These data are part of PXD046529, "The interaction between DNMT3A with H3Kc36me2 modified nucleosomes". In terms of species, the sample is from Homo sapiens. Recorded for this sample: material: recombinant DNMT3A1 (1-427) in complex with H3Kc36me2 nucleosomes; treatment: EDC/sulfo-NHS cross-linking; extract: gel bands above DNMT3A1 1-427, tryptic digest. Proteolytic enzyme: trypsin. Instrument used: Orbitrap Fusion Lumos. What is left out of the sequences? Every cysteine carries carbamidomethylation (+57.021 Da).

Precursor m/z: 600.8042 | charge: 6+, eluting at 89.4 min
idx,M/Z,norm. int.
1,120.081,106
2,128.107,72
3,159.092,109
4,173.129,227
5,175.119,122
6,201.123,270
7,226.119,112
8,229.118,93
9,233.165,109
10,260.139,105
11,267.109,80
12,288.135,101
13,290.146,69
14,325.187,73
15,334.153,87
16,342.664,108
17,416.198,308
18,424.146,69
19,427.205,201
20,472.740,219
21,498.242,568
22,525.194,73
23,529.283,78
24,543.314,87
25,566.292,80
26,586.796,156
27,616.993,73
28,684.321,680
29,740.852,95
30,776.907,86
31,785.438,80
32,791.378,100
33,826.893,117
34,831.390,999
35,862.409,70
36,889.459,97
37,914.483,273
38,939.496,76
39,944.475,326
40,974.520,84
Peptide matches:
  VTVEHPDKLEEKFPQVAATGD(-18.01)GPDIIFWAHDR: 50%
  VTVEHPDKLEEKFPQVAATGDGPD(-18.01)IIFWAHDR: 30%
  VTVEHPDKLEEKFPQVAAT(-18.01)GDGPDIIFWAHDR: 5%
  none of these: 15%
Species: Escherichia coli
Observed mass: 3598.782 Da
Annotation (first sequence): 831.390 y6, 684.321 y5, 498.242 y4, 944.475 y7, 416.198 y6^2+, 201.123 b2, 173.129 a2, 472.740 y7^2+, 427.205 y3, 586.796 y9^2+, 175.119 y1, 826.893 y15^2+, 226.119 internal-PQ, 159.092 imm(W), 342.664 y5^2+, 120.081 imm(F), 791.378 y14^2+, 889.459 b15^2+, 740.852 y13^2+, 229.118 internal-VE, 334.153 y5-NH3^2+, 776.907 b13^2+, 974.520 b17^2+, 267.109 internal-EH, 566.292 b5, 529.283 y8^2+, 325.187 internal-PQV, 862.409 y16^2+, 290.146 y2